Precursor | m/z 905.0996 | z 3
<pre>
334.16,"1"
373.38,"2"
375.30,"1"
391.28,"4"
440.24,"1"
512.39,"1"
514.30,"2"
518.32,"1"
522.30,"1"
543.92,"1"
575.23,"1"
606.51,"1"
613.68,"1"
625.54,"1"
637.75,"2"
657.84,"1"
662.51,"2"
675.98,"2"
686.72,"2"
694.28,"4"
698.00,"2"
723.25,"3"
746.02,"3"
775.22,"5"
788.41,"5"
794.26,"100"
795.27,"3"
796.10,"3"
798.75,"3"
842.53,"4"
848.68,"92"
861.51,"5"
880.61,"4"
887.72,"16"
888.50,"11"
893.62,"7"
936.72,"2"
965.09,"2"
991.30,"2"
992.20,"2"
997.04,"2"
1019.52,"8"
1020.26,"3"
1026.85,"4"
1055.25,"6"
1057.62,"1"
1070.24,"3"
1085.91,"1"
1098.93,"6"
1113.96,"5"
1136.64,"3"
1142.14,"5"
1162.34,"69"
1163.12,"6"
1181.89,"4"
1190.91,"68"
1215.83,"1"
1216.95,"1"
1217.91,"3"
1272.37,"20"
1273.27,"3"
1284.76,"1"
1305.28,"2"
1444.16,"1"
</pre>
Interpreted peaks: 1136.64 is y10; 1019.52 is y17^2+; 1142.14 is y20^2+; 1190.91 is y21^2+; 794.26 is y21^3+; 1272.37 is y22^2+; 848.68 is y22^3+; 861.51 is y7-H2O
Top hit: GIYPSSANYTTD[+57.0215]LHSLGQYVQEGR
Est. probability: 0.45
Alternatives: GIYPSSANYTTDLH[+57.0215]SLGQYVQEGR (0.25)
The site of the modification is ambiguous.
Measured neutral mass: 2712.277 Da

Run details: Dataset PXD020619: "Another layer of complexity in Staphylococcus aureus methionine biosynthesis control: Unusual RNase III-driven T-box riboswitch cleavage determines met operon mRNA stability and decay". The sample comes from Staphylococcus aureus subsp. aureus str. Newman. Sample conditions: strain: Newman; material: cells; medium: chemically defined medium without methionine; treatment: methionine addition after methionine deprivation; dose: 10 mM methionine. Digestion of the proteins employed trypsin. Expect fragment mass errors of up to 0.5 m/z.